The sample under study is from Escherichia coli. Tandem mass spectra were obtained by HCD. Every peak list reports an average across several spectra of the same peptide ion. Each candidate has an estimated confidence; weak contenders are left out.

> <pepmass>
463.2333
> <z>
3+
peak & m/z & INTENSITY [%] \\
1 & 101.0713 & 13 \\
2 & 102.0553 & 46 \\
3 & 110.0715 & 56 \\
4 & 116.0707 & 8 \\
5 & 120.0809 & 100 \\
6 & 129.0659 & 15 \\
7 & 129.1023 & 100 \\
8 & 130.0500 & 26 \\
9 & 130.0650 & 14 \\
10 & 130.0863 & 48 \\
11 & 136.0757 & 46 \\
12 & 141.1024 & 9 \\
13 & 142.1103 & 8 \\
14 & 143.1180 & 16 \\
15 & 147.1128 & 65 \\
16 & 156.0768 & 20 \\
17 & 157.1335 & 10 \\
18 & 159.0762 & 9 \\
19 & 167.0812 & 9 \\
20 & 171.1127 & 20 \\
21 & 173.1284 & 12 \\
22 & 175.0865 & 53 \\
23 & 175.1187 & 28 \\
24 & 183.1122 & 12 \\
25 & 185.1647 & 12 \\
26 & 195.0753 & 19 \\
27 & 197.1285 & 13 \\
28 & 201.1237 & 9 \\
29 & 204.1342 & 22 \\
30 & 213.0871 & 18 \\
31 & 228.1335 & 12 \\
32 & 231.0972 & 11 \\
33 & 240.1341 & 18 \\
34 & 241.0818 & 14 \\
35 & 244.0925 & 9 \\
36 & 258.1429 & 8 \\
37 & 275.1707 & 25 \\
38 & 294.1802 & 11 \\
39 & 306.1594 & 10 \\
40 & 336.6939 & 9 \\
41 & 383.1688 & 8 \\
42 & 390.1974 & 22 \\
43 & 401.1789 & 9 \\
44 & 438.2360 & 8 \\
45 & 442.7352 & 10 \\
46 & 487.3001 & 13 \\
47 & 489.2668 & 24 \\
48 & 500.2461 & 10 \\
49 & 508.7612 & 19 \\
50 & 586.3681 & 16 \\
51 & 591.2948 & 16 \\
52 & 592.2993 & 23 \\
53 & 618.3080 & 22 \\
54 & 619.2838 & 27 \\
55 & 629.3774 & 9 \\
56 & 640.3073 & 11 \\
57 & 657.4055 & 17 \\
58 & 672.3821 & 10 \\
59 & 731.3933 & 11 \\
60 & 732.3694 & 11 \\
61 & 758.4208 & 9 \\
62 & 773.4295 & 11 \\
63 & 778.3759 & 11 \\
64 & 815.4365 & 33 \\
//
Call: EELNETHQLFK (confidence 99%)
Modifications: none
Formula: C61H94N16O21
Calculated mass: 1386.6779 Da
Source protein: Probable protease SohB (sohB, P0AG14)
Residues: 249-259
Protein's organism: Escherichia coli
Residues the ladder does not order: E1-L3, N4-E5, H7-Q8
Ions assigned:
m/z 101.0713: imm(Q)
m/z 102.0553: a1
m/z 110.0715: imm(H)
m/z 120.0809: imm(F)
m/z 129.1023: y1-H2O
m/z 130.0863: y1-NH3
m/z 147.1128: y1
m/z 204.1342: y3 2+
m/z 231.0972: a2
m/z 241.0818: b2-H2O
m/z 294.1802: y2
m/z 336.6939: y5 2+
m/z 442.7352: y7-H2O 2+
m/z 500.2461: y8-NH3 2+
m/z 508.7612: y8 2+
m/z 672.3821: y5
m/z 773.4295: y6